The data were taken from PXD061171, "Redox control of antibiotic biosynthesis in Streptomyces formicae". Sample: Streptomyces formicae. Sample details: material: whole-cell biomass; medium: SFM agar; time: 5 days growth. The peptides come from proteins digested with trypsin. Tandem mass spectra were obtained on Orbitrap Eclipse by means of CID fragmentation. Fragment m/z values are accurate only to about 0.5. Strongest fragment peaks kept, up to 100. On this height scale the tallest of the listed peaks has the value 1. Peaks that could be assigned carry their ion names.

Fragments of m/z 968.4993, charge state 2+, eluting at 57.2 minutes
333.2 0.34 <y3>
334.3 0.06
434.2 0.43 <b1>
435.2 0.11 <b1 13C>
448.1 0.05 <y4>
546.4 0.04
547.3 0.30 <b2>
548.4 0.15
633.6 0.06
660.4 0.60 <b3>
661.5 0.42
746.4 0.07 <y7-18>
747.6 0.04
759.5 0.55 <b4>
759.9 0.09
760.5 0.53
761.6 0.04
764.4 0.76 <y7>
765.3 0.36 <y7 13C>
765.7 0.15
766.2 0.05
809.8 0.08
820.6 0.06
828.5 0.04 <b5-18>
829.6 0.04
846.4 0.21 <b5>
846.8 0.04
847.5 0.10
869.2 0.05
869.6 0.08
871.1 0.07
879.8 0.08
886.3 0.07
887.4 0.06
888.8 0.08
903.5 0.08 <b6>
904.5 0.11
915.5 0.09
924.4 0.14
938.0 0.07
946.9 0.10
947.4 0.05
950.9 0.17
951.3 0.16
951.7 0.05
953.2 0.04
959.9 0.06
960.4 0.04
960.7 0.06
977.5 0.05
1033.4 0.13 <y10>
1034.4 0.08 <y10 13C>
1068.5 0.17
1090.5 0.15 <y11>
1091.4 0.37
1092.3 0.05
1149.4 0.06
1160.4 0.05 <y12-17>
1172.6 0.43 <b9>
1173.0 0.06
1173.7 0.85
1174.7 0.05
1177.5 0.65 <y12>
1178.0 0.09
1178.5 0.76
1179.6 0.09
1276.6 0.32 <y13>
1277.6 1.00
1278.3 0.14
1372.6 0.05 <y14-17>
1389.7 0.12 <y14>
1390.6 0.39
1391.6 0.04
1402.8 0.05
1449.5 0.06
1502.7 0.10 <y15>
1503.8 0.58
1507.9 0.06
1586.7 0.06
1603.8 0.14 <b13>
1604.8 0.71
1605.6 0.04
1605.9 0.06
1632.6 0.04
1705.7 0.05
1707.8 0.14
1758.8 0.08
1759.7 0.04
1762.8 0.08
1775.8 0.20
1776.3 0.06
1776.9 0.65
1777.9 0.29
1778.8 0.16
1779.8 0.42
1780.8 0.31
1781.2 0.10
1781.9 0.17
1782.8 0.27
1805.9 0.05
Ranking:
1. [+304.2071]-ELIVSGGPDTQSDGTR - secure
Modifications: a TMTpro tag on the N-terminus
Theoretical neutral mass: 1934.9870 Da
Precursor error: -1.5 ppm
Cleavages seen: 9 of 15
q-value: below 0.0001
From protein: NADH-quinone oxidoreductase subunit H (nuoH, A0A291QDP1)
Position in protein: 436-451
Taxon: Streptomyces formicae
Neutral mass: 1934.984 Da